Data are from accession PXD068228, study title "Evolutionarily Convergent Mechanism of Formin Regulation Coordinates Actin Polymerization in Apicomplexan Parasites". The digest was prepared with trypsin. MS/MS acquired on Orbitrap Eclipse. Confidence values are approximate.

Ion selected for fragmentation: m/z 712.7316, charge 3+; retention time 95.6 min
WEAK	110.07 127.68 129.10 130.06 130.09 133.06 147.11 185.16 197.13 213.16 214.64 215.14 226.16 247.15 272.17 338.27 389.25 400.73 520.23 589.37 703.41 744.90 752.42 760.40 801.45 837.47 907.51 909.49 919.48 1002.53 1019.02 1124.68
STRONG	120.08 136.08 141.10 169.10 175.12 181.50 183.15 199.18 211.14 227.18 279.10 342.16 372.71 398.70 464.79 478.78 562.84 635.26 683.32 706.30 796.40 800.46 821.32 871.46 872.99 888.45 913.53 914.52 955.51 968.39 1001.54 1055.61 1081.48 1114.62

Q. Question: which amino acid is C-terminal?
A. Arginine, symbol R.

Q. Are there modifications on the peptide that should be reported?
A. No reportable modification.

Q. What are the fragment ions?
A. y1+ = 175.12, y3+ = 389.25, y5+ = 589.37, y6+ = 703.41, y7+ = 800.46, y7++ = 400.73, y8+ = 914.52, y9+ = 1001.54, y10+ = 1114.62, y15++ = 871.46, y17++ = 955.51, b2+ = 227.18, b8+ = 909.49, a2+ = 199.18, internal PAYVDH = 683.32, imm(H) = 110.07, imm(Y) = 136.08

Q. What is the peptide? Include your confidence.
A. ILPAYVDHLLSNPNSLLTR
Match confidence: 0.99

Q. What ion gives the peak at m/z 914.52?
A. The ion observed at m/z 914.52 is y8+. It represents the last 8 residues (NPNSLLTR), charge 1+.

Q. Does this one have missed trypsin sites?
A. None.

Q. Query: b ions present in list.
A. b2 and b8.

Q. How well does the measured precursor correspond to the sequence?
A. We calculate m/z 712.7319, so the error is -0.4 ppm.